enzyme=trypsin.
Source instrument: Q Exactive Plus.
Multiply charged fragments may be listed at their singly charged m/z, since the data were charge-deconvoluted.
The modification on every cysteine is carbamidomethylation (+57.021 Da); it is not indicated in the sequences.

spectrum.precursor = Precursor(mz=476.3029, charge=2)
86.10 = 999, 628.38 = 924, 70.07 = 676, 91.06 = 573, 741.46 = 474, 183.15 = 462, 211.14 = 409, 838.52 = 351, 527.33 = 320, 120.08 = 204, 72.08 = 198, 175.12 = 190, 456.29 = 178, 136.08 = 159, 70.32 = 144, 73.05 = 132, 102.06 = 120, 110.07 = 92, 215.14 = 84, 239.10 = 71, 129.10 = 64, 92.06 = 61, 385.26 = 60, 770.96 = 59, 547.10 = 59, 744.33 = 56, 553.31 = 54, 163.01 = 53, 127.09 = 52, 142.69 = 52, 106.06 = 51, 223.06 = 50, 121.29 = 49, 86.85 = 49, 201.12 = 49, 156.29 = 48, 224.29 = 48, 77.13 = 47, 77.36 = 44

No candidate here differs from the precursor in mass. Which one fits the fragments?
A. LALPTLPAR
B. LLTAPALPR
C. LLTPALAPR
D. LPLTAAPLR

Candidate D, LPLTAAPLR. b and y ion matches: 3 for A, 4 for B, 4 for C and 8 for D.

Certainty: 0.99
Ions assigned:
- imm. L/I, 86.10
- y6+, 628.38
- imm. P, 70.07
- y7+, 741.46
- a2+, 183.15
- b2+, 211.14
- y8+, 838.52
- y5+, 527.33
- y1+, 175.12
- y4+, 456.29
- internal LT, 215.14
- y3+, 385.26